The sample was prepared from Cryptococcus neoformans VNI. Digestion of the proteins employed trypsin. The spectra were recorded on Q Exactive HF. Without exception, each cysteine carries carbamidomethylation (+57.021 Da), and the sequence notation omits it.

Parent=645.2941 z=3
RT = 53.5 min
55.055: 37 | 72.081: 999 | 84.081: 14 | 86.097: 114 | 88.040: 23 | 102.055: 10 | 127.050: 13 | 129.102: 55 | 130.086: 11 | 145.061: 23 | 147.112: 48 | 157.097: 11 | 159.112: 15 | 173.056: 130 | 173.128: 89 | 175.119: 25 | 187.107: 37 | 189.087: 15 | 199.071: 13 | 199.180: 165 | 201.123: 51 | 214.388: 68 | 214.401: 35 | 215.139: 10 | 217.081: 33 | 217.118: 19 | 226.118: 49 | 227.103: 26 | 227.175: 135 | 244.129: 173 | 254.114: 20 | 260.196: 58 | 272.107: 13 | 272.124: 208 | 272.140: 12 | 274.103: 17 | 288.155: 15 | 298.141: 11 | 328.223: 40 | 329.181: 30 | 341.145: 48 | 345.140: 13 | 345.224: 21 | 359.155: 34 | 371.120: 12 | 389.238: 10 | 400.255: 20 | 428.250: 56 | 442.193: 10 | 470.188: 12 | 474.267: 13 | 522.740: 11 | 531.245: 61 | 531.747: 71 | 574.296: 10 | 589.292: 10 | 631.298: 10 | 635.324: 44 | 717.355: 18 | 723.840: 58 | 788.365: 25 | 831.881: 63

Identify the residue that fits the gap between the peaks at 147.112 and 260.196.
Gap of 113.084 observed, consistent with residue mass 113.084 for leucine or isoleucine (L/I).

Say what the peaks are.
147.112 is y1; 260.196 is y2; 389.238 is y3; 631.298 is y10^2; 723.840 is y12^2; 788.365 is y13^2; 831.881 is y14^2; 173.056 is b2; 272.124 is b3; 359.155 is b4; 129.102 is y1-H2O; 130.086 is y1-NH3; 254.114 is b3-H2O; 341.145 is b4-H2O; 470.188 is b5-H2O; 88.040 is a1; 145.061 is a2; 244.129 is a3; 157.097 is int. GV; 159.112 is int. VS-CO; 187.107 is int. VS; 189.087 is int. SE-CO; 199.071 is int. SE-H2O; 217.081 is int. SE; 274.103 is int. SEG; 72.081 is imm(V); 84.081 is imm(K-NH3); 86.097 is imm(L/I); 102.055 is imm(E)

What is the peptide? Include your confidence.
DGVSEGQYAHCVNQELK
Est. probability: 99%
Next best: -

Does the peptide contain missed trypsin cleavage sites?
It has none.

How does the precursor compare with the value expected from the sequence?
Since the calculated m/z is 645.2951, the error works out to -1.6 ppm.

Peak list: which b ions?
b2, b3 and b4.

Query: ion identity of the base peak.
The peak at m/z 72.081 belongs to imm(V), i.e. the immonium ion of valine.